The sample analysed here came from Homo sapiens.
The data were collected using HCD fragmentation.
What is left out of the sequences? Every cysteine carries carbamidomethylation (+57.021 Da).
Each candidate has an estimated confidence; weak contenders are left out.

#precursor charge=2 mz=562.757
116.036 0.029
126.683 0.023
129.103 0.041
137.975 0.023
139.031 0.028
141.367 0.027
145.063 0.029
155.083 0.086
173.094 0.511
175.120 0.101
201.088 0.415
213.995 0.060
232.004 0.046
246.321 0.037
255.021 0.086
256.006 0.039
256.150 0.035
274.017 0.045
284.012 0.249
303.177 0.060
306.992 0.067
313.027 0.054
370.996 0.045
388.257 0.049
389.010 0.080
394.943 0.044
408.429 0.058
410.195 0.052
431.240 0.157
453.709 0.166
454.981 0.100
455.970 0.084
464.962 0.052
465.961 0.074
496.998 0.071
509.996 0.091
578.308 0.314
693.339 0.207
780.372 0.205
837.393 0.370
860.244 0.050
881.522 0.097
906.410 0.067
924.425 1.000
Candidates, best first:
1. AESGSDFQQR 0.99
Modifications: none
Matched intensity: 66%
Protein: Peptidylprolyl isomerase domain and WD repeat-containing protein 1 (PPWD1, Q96BP3)
Protein's organism: Homo sapiens
Residues the ladder does not order: A1-E2
Fragment annotation:
| m/z | ion |
|---|---|
| 145.06 | int(SG) |
| 173.09 | a2 |
| 175.12 | y1 |
| 201.09 | b2 |
| 303.18 | y2 |
| 410.20 | y7-H2O++ |
| 431.24 | y3 |
| 453.71 | y8-H2O++ |
| 578.31 | y4 |
| 693.34 | y5 |
| 780.37 | y6 |
| 837.39 | y7 |
| 906.41 | y8-H2O |
| 924.43 | y8 |